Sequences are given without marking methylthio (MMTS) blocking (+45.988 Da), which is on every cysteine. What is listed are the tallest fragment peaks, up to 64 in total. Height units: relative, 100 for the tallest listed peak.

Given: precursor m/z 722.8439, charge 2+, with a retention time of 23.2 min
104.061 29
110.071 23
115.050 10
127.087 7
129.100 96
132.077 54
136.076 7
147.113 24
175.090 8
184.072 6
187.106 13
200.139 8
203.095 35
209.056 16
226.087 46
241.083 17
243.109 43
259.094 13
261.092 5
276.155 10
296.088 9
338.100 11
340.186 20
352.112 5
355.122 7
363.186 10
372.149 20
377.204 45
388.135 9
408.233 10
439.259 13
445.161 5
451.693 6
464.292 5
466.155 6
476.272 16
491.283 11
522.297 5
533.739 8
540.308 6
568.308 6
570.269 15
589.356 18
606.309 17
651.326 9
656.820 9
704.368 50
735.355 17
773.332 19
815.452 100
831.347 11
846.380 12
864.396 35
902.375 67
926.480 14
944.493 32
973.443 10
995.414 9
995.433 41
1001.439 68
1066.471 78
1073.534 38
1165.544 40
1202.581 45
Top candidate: NQEEEPELVTEK
Estimated confidence: 99%
PTMs: none; Molecular formula: C60H97N15O26; Calculated mass: 1443.6729 Da; Cleavages seen: 9 of 11; Precursor neutral mass: 1443.673 Da
Peak assignments:
y1	147.11
b2	243.11
y2	276.16
PEL internal	340.19
b3-NH3	355.12
b3	372.15
y3	377.20
EEE internal	388.14
y7^2	408.23
PELV internal	439.26
y4	476.27
y5	589.36
y11-H2O^2	656.82
y7	815.45
y8-H2O	926.48
y8	944.49
y9	1073.53
y10	1202.58
Looks chimeric with: AKGEEEEEVVAMEEDKSEK [z=3] - b2 200.14, y3 363.19, y4 491.28, y5 606.31, y6 735.36, b7 773.33, y7 864.40, b8 902.38, y8 995.43, b9 1001.44, y9 1066.47, y10 1165.54

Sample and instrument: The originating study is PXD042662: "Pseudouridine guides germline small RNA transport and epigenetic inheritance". Sample organism: Arabidopsis thaliana. Anti-GFP magnetic bead co-IP from GFP-NHP2 or Col-0 tissue; in-solution trypsin digestion (TCEP, MMTS); Evosep One 88 min gradient on C18 column; Orbitrap Exploris 480, positive mode DDA, HCD. Sample conditions: extract: anti-GFP immunoprecipitation. The proteins underwent trypsin digestion. Measurements were performed with Orbitrap Exploris 480 as the instrument.